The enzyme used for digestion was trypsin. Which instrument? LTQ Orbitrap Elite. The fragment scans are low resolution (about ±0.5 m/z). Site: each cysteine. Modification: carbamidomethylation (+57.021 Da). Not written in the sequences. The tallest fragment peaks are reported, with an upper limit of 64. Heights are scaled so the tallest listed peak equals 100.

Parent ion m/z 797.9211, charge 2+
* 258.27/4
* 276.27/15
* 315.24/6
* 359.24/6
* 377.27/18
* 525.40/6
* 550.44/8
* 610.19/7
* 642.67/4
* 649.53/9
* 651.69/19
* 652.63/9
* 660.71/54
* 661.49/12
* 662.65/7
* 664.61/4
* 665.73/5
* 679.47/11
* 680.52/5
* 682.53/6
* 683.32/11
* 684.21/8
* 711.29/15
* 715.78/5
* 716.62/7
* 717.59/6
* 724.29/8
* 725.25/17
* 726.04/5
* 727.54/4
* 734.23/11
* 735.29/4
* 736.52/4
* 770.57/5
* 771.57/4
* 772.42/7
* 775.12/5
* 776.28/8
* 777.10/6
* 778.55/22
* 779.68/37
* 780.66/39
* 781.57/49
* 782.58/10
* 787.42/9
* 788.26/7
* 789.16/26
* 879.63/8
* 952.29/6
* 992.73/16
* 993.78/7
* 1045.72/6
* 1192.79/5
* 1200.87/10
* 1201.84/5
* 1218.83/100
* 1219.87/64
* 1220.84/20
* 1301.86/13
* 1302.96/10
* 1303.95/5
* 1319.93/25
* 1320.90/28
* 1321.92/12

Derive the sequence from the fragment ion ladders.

The neutral mass is 1593.828 Da for the 2+ precursor at m/z 797.9211.

y ladder as read from the C-terminus, with water plus a proton (19.018) as the base:
y ion 550.44: +531.42 = residues left unassigned
y ion 679.47: +129.03 = E
y ion 879.63: +200.16 = a gap that may be A + E, or L/I + S, or T + V (this step gives no order)
y ion 992.73: +113.10 = L/I
y ion 1218.83: +226.10 = a gap that may be E + P, or L/I + L/I (this step gives no order)
y ion 1319.93: +101.10 = T
Gap between the last y ion and the whole peptide (MH+): 274.90 = a gap that may be C(+57.02) + D, or F + K/Q, or K/Q + M(+15.99) (this step gives no order)

b ions: N-terminus first, starting mass one proton (1.007):
b2 276.27: +275.26 = a gap that may be C(+57.02) + D, or F + K/Q, or K/Q + M(+15.99) (this step gives no order)
b3 377.27: +101.00 = T
b ion 716.62: +339.35 = residues left unassigned
b ion 787.42: +70.80 = A
b ion 1045.72: +258.30 = maybe E + E
b ion 1192.79: +147.07 = F
b ion 1320.90: +128.11 = K/Q
Between the last b ion and the whole peptide (MH+ - H2O): 255.92 = maybe K/Q + K/Q

Given the precursor mass, the b ion at 787.42 and the y ion at 679.47 break bonds that are 128.95 apart: E

From these steps alone: (275.26 Da)T(226.10 Da)LAEEF(K/Q)(255.92 Da). L stands for leucine or isoleucine, which have the same mass.

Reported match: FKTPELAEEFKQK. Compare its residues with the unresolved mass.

275.26: FK, 275.163 by calculation
226.10: PE, 226.095 by calculation
255.92: QK, 256.154 by calculation
Calculated mass 1593.840 Da; observed 1593.828 Da.

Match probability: 99%
Peak annotations:
| m/z | ion |
|---|---|
| 1218.83 | y10 |
| 1219.87 | y10 M+1 |
| 660.71 | y11++ |
| 1320.90 | b11 |
| 789.16 | precursor-H2O++ |
| 1319.93 | y11 |
| 651.69 | y11-H2O++ |
| 377.27 | b3 |
| 992.73 | y8 |
| 276.27 | b2 |
| 1301.86 | y11-H2O |
| 1321.92 | b11 M+1 |
| 679.47 | y5 |
| 1302.96 | y11-H2O M+1 |
| 1200.87 | y10-H2O |
| 787.42 | b7 |
| 550.44 | y4 |
| 879.63 | y7 |
| 610.19 | y10++ |
| 716.62 | b6 |
| 993.78 | y8 M+1 |
| 1045.72 | b9 |
| 359.24 | b3-H2O |
| 680.52 | y5 M+1 |
| 1192.79 | b10 |
| 770.57 | b7-NH3 |